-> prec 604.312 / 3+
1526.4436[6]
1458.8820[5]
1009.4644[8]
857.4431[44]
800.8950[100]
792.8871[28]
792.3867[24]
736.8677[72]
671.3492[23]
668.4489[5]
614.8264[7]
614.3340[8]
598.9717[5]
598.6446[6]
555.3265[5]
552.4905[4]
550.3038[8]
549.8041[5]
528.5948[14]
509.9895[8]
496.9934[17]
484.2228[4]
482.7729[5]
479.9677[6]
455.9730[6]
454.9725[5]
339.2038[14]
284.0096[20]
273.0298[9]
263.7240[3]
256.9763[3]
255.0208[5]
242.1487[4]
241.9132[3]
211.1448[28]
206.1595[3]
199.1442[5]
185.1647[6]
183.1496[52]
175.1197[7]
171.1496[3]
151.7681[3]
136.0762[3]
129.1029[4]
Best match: PLQMNETTANRPSPVR
Chance of being right: 0.99
PTMs: none
Formula: C75H127N25O25S
Monoisotopic mass: 1809.9156 Da
Share of listed intensity explained: 70%
From protein: Histone-lysine N-methyltransferase 2C (KMT2C, Q8NEZ4)
Residues: 1935-1950
Measured neutral mass: 1809.914 Da
Stretches of unproven order: T7-R11, P12-V15
Fragment matches:
800.8950	y14++
736.8677	y13++
183.1496	a2+
857.4431	y15++
792.8871	y14-NH3++ 13C
211.1448	b2+
792.3867	y14-NH3++
671.3492	y12++
339.2038	b3+
614.3340	y11++
175.1197	y1+
598.6446	precursor-NH3+++
549.8041	y10++
555.3265	y5+
242.1487	LQ internal

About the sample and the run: Sampled organism(s): Homo sapiens. The enzyme used for digestion was trypsin. The fragmentation method was HCD.